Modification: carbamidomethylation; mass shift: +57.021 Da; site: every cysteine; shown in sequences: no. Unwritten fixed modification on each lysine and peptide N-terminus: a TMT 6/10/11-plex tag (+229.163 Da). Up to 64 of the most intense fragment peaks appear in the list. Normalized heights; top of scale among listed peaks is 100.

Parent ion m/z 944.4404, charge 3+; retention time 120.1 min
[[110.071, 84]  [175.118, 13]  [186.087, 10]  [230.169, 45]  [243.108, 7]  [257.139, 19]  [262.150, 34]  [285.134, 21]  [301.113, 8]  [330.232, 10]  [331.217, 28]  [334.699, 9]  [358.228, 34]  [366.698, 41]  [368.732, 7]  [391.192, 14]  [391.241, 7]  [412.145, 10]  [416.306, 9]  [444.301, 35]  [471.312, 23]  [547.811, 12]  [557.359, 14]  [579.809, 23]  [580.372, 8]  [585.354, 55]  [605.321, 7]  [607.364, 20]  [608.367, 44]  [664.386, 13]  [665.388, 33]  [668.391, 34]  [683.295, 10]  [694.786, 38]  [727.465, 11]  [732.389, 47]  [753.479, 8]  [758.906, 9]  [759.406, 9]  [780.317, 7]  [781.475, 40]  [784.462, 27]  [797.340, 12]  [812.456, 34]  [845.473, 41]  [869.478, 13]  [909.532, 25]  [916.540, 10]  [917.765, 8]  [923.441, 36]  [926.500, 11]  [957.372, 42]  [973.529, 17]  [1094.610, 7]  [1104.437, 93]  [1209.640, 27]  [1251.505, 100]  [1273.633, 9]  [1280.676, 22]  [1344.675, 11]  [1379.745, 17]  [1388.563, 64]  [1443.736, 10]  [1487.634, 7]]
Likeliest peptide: QLNM(+15.99)IQNADAVHFFCNYEESR
How sure: near certain
Mods: oxidation on M4
Chemical formula: C119[13C]4H184N33[15N]O39S2
Calculated mass: 2830.3006 Da
Explained intensity: 69%
Backbone bonds with an ion: 17 of 20
Protein: 4-aminobutyrate aminotransferase, mitochondrial (ABAT, A0ABI7WPM3)
Residues whose order the peaks leave open: N7-D9, Y17-E18
Matched peaks:
| m/z | ion |
|---|---|
| 175.12 | y1 |
| 262.15 | y2 |
| 391.19 | y3 |
| 683.30 | y5 |
| 797.34 | y6 |
| 957.37 | y7 |
| 1104.44 | y8 |
| 1251.51 | y9 |
| 1388.56 | y10 |
| 694.79 | y10^2 |
| 1487.63 | y11 |
| 358.23 | b1 |
| 471.31 | b2 |
| 585.35 | b3 |
| 732.39 | b4 |
| 845.47 | b5 |
| 973.53 | b6 |
| 1273.63 | b9 |
| 1344.68 | b10 |
| 1443.74 | b11 |
| 780.32 | y6-NH3 |
| 668.39 | b4-CH4SO |
| 781.48 | b5-CH4SO |
| 909.53 | b6-CH4SO |
| 1094.61 | b8-CH4SO |
| 1209.64 | b9-CH4SO |
| 1280.68 | b10-CH4SO |
| 1379.75 | b11-CH4SO |
| 330.23 | a1 |
| 557.36 | a3 |
| 186.09 | int(NA) |
| 243.11 | int(QN) |
| 257.14 | int(HF-CO) |
| 285.13 | int(HF) |
| 301.11 | int(NAD) |
| 110.07 | imm. H |
| 230.17 | cleaved tag |

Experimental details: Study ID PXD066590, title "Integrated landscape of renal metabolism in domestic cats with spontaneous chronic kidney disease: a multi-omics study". Biological source: Felis catus. The sample: material: kidney cortex. Digested with trypsin. The instrument in this experiment was Orbitrap Fusion Lumos.